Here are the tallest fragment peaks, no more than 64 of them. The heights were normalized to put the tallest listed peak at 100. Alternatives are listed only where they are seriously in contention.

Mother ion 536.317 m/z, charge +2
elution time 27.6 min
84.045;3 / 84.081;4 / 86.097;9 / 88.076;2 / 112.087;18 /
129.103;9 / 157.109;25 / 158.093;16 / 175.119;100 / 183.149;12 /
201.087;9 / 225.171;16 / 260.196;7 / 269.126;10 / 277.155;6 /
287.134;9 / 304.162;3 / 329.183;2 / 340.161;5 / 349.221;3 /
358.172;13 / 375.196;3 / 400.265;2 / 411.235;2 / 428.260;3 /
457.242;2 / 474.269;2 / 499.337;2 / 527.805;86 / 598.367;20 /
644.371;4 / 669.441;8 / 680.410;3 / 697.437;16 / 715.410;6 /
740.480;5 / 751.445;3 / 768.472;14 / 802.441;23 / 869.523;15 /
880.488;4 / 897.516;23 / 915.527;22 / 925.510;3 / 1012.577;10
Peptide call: RISAVAVAER
Confidence: secure
Other candidates: n/a
Modified residues: none | Elemental formula: C45H82N16O14 | Calculated mass: 1070.6196 Da | Source protein: ATP-dependent RNA helicase A (Dhx9, O70133) | Measured neutral mass: 1070.619 Da | Residues the ladder does not order: V5-A6
Fragment ions: y1 at 175.12, p-NH3^2 at 527.81, y1-H2O at 157.11, b9 at 897.52, y8 at 802.44, y9 at 915.53, b6 at 598.37, imm R-NH3 at 112.09, b7 at 697.44, y1-NH3 at 158.09, a9 at 869.52, b8 at 768.47, y3-NH3 at 358.17, y2-NH3 at 287.13, AE internal at 201.09, imm L/I at 86.10, a7 at 669.44, y7 at 715.41, a8 at 740.48, y6 at 644.37, b9-NH3 at 880.49, y3 at 375.20, b8-NH3 at 751.45, imm E-H2O at 84.05, b4 at 428.26, b7-NH3 at 680.41, y2 at 304.16, b7^2 at 349.22, SAVA internal at 329.18, y4 at 474.27, y4-NH3 at 457.24, a4 at 400.27, b4-NH3 at 411.24

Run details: Source species: Mus musculus. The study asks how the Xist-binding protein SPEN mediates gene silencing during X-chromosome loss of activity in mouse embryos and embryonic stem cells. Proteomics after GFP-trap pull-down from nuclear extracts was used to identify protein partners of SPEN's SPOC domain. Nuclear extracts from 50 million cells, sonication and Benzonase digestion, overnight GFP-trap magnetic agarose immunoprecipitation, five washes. The sample: material: nuclear extract; extract: GFP-trap immunoprecipitate. Proteins were proteolysed with trypsin. MS/MS on Q Exactive HF-X, fragmentation by HCD.